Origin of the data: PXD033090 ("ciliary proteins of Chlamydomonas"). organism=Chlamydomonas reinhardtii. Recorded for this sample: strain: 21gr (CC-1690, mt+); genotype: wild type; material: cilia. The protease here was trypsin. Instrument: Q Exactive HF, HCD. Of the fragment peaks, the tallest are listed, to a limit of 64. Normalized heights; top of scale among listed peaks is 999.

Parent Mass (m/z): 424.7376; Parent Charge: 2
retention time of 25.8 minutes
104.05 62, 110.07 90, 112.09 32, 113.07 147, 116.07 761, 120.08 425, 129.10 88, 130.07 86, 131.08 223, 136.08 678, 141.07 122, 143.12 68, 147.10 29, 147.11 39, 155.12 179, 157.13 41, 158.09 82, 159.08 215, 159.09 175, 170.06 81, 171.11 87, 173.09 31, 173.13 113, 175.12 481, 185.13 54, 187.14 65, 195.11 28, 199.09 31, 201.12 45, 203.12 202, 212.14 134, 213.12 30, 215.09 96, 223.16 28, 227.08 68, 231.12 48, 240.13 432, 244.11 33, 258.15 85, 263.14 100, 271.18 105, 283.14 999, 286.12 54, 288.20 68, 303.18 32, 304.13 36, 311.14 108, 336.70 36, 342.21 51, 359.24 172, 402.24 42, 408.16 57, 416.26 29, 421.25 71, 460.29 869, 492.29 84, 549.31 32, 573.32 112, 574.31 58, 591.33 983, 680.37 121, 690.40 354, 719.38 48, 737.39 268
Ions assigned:
175.12  y1
288.20  y2
359.24  y3
460.29  y4
591.33  y5
690.40  y6
159.08  b2
258.15  b3
158.09  y1-17
271.18  y2-17
342.21  y3-17
573.32  y5-18
336.70  y6-18(2+)
141.07  b2-18
240.13  b3-18
131.08  a2
157.13  internal-AL-28
173.09  internal-TA
173.13  internal-TV-28
185.13  internal-AL
201.12  internal-TV
203.12  internal-VM-28
231.12  internal-VM
286.12  internal-MTA-18
304.13  internal-MTA
104.05  M immonium
112.09  R-17 immonium
Sequence: GTVMTALR
Assignment confidence: very strong
Runners-up: none
Elemental formula: C35H65N11O11S | Theoretical neutral mass: 847.4586 Da | Intensity explained: 48% | Backbone bonds with an ion: 6 of 7 | Organism: Chlamydomonas reinhardtii | Precursor neutral mass: 847.461 Da